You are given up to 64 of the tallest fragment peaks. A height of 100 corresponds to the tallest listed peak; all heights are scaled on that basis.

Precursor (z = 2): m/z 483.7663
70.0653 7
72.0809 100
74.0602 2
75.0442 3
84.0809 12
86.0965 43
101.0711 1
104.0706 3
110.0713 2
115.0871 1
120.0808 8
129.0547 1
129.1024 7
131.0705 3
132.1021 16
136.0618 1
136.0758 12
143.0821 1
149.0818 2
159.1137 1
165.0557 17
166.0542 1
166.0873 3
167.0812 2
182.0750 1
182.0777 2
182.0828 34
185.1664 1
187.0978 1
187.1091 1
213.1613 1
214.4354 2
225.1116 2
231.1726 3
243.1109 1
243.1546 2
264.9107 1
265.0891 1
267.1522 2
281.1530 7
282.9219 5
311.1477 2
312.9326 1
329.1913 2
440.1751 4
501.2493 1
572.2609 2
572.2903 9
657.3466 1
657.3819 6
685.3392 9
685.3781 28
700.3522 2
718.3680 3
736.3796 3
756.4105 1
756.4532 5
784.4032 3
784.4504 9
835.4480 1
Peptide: KAFSQSSVL [0.65]
Measured neutral mass: 965.518 Da
What each peak is: 72.0809: imm V; 86.0965: imm L/I; 132.1021: y1; 84.0809: imm K-NH3; 120.0808: imm F; 231.1726: y2; 329.1913: b3-H2O; 101.0711: imm Q; 187.1091: internal SV; 159.1137: internal SV-CO; 213.1613: y2-H2O

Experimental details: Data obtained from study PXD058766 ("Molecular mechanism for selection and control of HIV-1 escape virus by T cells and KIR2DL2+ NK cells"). Organisms in this study: Homo sapiens and Human immunodeficiency virus 1. The sample: strain: CD4.221-C*12:02; material: B lymphoblastoid cells; treatment: HIV-1 NL4-3 PolV472A infection; genotype: virus Pol V472A mutant; time: 3 days post infection; extract: HLA class I peptides (W6/32 immunoprecipitation); fraction: odd fraction pool. The spectra come from peptides that were not subjected to protease digestion. Recorded on Q Exactive HF.